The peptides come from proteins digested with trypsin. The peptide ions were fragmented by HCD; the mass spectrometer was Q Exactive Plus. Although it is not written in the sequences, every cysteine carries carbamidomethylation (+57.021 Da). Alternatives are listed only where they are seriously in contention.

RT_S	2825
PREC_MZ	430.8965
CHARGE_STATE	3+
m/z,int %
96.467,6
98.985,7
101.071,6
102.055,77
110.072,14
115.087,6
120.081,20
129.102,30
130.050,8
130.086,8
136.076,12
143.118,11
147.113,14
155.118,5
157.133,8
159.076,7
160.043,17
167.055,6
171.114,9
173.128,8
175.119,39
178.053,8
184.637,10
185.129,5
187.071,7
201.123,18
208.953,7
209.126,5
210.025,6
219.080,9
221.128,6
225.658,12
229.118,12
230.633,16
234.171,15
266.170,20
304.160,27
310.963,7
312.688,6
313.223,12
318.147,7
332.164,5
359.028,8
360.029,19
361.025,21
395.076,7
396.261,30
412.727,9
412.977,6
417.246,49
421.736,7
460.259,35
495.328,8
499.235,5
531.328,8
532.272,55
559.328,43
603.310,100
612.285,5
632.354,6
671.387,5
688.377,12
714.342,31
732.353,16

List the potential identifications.
KLAM[Oxidation]VEADLER, confident, 99%

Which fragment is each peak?
y5+ at 603.31 | immonium E at 102.06 | y4+ at 532.27 | y3+ at 417.25 | b5+ at 559.33 | y1+ at 175.12 | b4+ at 460.26 | y6-H2O+ at 714.34 | b4-CH4SO+ at 396.26 | y2+ at 304.16 | internal-VE-CO at 201.12 | b4++ at 230.63 | y6+ at 732.35 | internal-VE at 229.12 | b3+ at 313.22 | b6+ at 688.38 | internal-AM[Oxidation] at 219.08 | internal-LA-CO at 157.13 | b5-CH4SO+ at 495.33 | internal-AM[Oxidation]V at 318.15 | internal-AD-CO at 159.08 | internal-AD at 187.07 | y3++ at 209.13 | internal-LAM[Oxidation] at 332.16 | internal-LA at 185.13

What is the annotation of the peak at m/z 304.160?
Assignment for m/z 304.160: y2+, i.e. the last 2 residues (ER), charge 1+.

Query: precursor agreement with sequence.
m/z calculated: 430.8956. Resulting error: +2.1 ppm.

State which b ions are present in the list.
b3, b4, b5 and b6.